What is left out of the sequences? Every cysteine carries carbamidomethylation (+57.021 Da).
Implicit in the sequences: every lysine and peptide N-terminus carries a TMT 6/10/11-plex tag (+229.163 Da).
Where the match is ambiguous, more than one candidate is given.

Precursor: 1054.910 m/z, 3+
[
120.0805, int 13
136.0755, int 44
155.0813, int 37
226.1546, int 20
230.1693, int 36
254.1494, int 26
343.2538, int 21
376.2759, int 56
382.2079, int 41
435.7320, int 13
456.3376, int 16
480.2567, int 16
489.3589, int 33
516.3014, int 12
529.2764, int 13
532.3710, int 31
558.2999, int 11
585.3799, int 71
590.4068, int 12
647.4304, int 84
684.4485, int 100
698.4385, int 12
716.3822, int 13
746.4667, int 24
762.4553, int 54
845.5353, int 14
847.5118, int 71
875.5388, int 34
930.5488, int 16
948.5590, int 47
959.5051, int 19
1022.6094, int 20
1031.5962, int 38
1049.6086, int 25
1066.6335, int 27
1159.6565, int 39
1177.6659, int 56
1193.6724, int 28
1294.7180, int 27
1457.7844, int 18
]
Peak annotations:
y1: 376.2759
y2: 489.3589
y3: 590.4068
y4: 647.4304
y5: 762.4553
y6: 875.5388
y7: 1022.6094
y9: 1193.6724
y10: 1294.7180
y11: 1457.7844
b1: 343.2538
b2: 456.3376
b3: 585.3799
b4: 684.4485
b5: 847.5118
b6: 948.5590
b7: 1049.6086
b8: 1177.6659
b6-18: 930.5488
b7-18: 1031.5962
b8-18: 1159.6565
int(PG): 155.0813
int(PGV): 254.1494
int(QPGV): 382.2079
int(PGVQF): 529.2764
F immonium: 120.0805
Y immonium: 136.0755
tag ion: 230.1693
Best hit: ILEVYTTQPGVQFYTGNFLDGTLK
ID confidence: 99%
Modified residues: only the fixed ones; Chemical formula: C142[13C]8H230N30[15N]2O42; Calculated mass: 3161.7054 Da; Intensity explained: 84%; Cleavages seen: 18 of 23; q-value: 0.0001; From protein: Galactose mutarotase (Galm, Q8K157); Observed mass: 3161.708 Da; Order taken from the database: P9-F13, G16-N17

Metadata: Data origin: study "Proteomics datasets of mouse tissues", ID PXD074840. The sample is from Mus musculus. The sample: strain: C57BL/6N; sex: male and female mixed in TMT set. Protein digestion was performed with trypsin. Spectra from Orbitrap Exploris 240, fragmentation method HCD.